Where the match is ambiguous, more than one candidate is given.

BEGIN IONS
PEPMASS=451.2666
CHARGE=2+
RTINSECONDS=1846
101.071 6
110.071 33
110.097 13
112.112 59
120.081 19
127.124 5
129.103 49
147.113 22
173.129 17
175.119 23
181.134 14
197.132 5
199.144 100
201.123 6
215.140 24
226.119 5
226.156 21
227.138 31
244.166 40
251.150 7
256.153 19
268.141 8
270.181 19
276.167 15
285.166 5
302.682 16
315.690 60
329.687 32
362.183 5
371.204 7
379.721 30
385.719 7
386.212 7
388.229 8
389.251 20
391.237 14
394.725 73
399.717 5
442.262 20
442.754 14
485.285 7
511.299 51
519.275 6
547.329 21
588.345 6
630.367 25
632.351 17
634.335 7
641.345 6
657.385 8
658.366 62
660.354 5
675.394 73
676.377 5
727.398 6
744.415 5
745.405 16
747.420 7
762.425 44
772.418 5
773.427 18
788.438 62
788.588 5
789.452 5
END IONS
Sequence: (+26.02)-LSQRFPK (possible, 60%); other (possible, 40%)
Precursor neutral mass: 900.519 Da
Ion assignments: {"147.113": "y1", "244.166": "y2", "391.237": "y3", "675.394": "y5", "762.425": "y6", "227.138": "b2", "511.299": "b4", "256.153": "b4(2+)", "658.366": "b5", "329.687": "b5(2+)", "129.103": "y1-H2O", "226.156": "y2-H2O", "744.415": "y6-H2O", "745.405": "y6-NH3", "641.345": "b5-NH3", "112.112": "a1", "199.144": "a2", "442.262": "p-H2O(2+)", "442.754": "p-NH3(2+)", "285.166": "internal QR", "101.071": "immonium Q", "120.081": "immonium F"}

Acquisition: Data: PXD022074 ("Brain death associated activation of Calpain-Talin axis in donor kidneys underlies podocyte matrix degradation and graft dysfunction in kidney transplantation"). Origin (species): Homo sapiens. The sample: run type: fraction series; material: kidney cortex biopsy, pooled; fraction: gel slice 11. For digestion, trypsin was used. The mass spectrometer used for acquisition was Q Exactive HF.